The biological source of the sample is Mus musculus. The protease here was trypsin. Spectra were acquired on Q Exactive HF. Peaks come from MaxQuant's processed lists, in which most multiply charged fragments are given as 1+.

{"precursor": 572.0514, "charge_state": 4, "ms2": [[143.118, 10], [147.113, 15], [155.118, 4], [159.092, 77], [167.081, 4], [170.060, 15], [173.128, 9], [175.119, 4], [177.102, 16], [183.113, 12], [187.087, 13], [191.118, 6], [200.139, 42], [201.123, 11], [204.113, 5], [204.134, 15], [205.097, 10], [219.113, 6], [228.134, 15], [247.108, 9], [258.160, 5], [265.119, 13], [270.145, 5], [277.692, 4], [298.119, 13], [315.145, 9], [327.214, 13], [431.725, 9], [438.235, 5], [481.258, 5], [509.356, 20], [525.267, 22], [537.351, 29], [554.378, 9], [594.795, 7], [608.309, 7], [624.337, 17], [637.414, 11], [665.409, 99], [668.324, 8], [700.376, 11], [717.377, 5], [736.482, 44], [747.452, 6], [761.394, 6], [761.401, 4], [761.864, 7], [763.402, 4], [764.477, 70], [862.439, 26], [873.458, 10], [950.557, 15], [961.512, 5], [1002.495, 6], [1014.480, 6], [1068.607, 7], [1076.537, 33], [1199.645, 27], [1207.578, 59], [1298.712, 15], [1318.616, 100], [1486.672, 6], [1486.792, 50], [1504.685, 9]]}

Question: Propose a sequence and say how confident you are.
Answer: GIRPLQVWQMDVTHVSSFGK (almost certain)

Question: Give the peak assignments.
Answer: a2 at 143.12; y1 at 147.11; immonium W at 159.09; int VT-CO at 173.13; int FG-CO at 177.10; int VT-H2O at 183.11; int QV-CO at 200.14; int VT at 201.12; y2 at 204.13; int FG at 205.10; int QV at 228.13; int WQ at 315.15; b3 at 327.21; y8++ at 431.73; y4 at 438.24; y9++ at 481.26; a5 at 509.36; y5 at 525.27; b5 at 537.35; y6 at 624.34; a6 at 637.41; b6 at 665.41; y12++ at 668.32; a7 at 736.48; b7-NH3 at 747.45; y7 at 761.39; b7 at 764.48; y8 at 862.44; b8 at 950.56; y9 at 961.51; y10 at 1076.54; y11 at 1207.58; y12-NH3 at 1318.62; y13-NH3 at 1504.69

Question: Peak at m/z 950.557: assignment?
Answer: That peak, m/z 950.557, is b8: the first 8 residues (GIRPLQVW), charge 1+.